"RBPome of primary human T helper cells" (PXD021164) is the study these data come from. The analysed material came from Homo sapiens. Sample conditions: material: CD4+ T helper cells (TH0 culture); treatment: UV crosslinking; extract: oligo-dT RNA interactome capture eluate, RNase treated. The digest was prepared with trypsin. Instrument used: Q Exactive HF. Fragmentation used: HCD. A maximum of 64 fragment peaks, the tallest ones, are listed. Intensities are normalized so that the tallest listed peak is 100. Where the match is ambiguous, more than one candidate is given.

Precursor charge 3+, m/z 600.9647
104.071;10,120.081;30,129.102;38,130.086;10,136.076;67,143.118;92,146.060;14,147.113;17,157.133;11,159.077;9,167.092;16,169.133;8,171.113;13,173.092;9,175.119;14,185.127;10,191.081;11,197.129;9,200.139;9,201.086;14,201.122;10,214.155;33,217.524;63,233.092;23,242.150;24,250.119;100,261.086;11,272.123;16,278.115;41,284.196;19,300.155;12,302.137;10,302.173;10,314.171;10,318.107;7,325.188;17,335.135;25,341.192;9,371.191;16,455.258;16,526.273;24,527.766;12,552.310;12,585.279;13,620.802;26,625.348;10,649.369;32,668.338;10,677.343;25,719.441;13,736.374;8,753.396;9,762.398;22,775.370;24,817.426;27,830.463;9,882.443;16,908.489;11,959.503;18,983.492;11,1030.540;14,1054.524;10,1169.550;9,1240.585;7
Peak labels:
147.113: y1 +K
341.192: y2 +H[Carbamidomethyl]
526.273: y4 +GQ
625.348: y5 +V
753.396: y6 +Q
882.443: y7 +E
983.492: y8 +T
1054.524: y9 +A
527.766: y9^2+
1169.550: y10 +D
585.279: y10^2+
1240.585: y11 +A
620.802: y11^2+
677.343: y12^2+ +L
762.398: y14^2+ +GI
278.115: b2 +NY
335.135: b3 +G
129.102: y1-H2O
130.086: y1-NH3
736.374: y6-NH3
668.338: y12-H2O^2+
261.086: b2-NH3
318.107: b3-NH3
250.119: a2
284.196: internal GIL
300.155: internal LAD
302.137: internal ATE
371.191: internal LADA
136.076: imm(Y)
Rank 1: NYGILADATEQVGQH[Carbamidomethyl]K
Conf.: very likely, 90%
Mods: carbamidomethylation on H15
Elemental formula: C77H121N23O27
Calculated monoisotopic mass: 1799.8802 Da
Share of listed intensity explained: 47%
Bond coverage: 13 of 15
Protein match: Apoptosis inhibitor 5 (API5, Q9BZZ5)
Taxon: Homo sapiens
Neutral mass: 1799.872 Da
Residues whose order the peaks leave open: N1-Y2, G13-Q14